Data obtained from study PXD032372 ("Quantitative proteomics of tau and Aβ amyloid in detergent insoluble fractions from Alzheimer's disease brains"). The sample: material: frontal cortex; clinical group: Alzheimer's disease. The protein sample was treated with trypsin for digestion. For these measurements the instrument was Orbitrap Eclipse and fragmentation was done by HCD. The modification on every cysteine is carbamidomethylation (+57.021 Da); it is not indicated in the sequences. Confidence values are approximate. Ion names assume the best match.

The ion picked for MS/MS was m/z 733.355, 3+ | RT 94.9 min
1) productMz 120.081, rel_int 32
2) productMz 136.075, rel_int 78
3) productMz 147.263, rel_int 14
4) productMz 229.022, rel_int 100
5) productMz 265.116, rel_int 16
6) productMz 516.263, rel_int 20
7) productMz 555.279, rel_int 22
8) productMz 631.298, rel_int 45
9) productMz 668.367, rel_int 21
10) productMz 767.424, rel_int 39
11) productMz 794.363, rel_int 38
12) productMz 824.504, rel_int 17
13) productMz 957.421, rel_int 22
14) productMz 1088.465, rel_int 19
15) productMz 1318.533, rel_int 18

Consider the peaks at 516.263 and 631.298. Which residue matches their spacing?
Spacing 115.035 -> aspartate (D), residue mass 115.027.

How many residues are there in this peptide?
It contains 18 residues.

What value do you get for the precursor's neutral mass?
2197.043 Da, from (m/z − 1.00728) × 3.

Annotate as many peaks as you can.
516.263	y4
631.298	y5 +D
794.363	y6 +Y
957.421	y7 +Y
1088.465	y8 +M
1318.533	y10 +TE
555.279	b5
668.367	b6 +I
767.424	b7 +V
120.081	F immonium
136.075	Y immonium

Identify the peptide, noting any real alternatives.
IPTDQIVLTEMYYDGFHR (very high, 99%)